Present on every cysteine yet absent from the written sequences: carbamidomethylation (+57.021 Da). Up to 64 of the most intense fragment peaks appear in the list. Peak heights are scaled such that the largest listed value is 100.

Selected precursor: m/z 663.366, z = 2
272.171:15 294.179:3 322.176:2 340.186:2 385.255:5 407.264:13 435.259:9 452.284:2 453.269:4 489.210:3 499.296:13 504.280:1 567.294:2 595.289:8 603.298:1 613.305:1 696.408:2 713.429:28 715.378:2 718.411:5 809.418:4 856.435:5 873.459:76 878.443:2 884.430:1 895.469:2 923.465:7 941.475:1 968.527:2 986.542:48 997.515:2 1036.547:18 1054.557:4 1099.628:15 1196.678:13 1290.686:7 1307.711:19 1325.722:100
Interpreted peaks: 272.171 = y2 +PR | 385.255 = y3 +I | 499.296 = y4 +N | 713.429 = y5 +K(+86.04) | 873.459 = y6 +C | 986.542 = y7 +I | 1099.628 = y8 +I | 1196.678 = y9 +P | 340.186 = b3 +EPI | 453.269 = b4 +I | 613.305 = b5 +C | 941.475 = b7 +K(+86.04)N | 1054.557 = b8 +I | 696.408 = y5-17 | 856.435 = y6-17 | 322.176 = b3-18 | 435.259 = b4-18 | 595.289 = b5-18 | 809.418 = b6-18 | 923.465 = b7-18 | 1036.547 = b8-18 | 1325.722 = parent | 489.210 = int(CK(+86.04)N)
Top hit: EPIICK(+86.04)NIPR (confidence 0.90)
Modified residues: hydroxyisobutyrylation on K6 | Chemical formula: C58H100N16O17S | Theoretical neutral mass: 1324.7173 Da | Intensity explained: 86% | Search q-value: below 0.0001 | Source protein: Isocitrate dehydrogenase [NADP], mitochondrial (Idh2, P54071) | Taxon: Mus musculus | Observed mass: 1324.717 Da

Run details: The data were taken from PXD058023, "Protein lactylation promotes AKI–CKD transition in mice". The biological source of the sample is Mus musculus. Conditions of this sample: material: kidney. The protease here was trypsin. The mass spectrometer used for acquisition was timsTOF Pro. Fragment m/z values are singly charged equivalents where a charge could be assigned, and as recorded otherwise.